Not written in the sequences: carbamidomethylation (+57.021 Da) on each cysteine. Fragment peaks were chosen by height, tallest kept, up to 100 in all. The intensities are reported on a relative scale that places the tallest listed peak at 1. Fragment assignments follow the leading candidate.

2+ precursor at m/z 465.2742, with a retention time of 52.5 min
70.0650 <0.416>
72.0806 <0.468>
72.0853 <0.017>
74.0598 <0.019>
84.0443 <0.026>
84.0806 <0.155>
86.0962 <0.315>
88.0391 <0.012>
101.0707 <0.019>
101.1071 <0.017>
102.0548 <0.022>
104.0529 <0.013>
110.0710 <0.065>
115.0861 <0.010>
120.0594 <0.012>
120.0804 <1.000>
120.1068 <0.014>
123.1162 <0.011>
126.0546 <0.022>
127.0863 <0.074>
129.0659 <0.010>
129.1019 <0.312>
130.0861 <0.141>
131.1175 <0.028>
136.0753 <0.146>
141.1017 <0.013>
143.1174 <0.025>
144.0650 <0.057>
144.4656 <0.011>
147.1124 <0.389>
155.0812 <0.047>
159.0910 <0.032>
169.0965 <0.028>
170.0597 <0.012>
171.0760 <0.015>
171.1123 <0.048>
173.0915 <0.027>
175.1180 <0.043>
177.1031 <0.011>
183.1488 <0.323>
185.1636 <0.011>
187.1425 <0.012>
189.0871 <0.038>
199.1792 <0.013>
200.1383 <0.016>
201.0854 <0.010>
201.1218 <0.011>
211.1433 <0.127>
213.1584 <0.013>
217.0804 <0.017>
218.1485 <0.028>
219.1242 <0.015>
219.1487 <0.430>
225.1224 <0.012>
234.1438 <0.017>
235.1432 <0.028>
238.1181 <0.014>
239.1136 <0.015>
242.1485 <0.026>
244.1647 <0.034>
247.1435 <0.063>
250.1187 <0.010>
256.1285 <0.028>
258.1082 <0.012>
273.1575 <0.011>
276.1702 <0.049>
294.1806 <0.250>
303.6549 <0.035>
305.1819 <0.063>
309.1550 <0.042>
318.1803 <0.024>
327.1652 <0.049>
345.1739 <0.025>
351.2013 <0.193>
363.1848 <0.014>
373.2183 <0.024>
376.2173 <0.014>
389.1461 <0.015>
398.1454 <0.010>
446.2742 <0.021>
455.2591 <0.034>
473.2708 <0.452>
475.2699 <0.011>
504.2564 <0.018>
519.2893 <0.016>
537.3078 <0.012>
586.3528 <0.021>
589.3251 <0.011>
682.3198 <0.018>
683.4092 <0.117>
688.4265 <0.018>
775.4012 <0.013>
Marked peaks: 147.11 -> y1 +K | 218.15 -> y2 +A | 305.18 -> y3 +S | 376.22 -> y4 +A | 473.27 -> y5 +P | 586.35 -> y6 +L | 683.41 -> y7 +P | 247.14 -> b2 +FV | 129.10 -> y1-18 | 130.09 -> y1-17 | 200.14 -> y2-18 | 201.12 -> y2-17 | 455.26 -> y5-18 | 219.15 -> a2 | 141.10 -> internal PA-28 | 169.10 -> internal PA | 183.15 -> internal PL-28 | 211.14 -> internal PL | 238.12 -> internal PAS-18 | 256.13 -> internal PAS | 327.17 -> internal PASA | 70.07 -> imm P | 72.08 -> imm V | 84.08 -> imm K-17 | 86.10 -> imm L/I | 101.11 -> imm K | 120.08 -> imm F
Suggested sequence: FVPLPASAK
Probability: 0.99
Alternatives: n/a
Modified residues: none; Molecular formula: C45H72N10O11; Theoretical neutral mass: 928.5382 Da; Mass error: -4.7 ppm; Share of listed intensity explained: 72%; Backbone bonds with an ion: 7 of 8; From protein: Tapasin (TAPBP, O15533)

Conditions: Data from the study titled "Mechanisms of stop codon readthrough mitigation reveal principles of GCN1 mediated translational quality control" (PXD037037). The study's record names Caenorhabditis elegans and Homo sapiens. Proteins were subjected to digestion with trypsin. The fragmentation method was HCD, and the measurements were made on Q Exactive HF.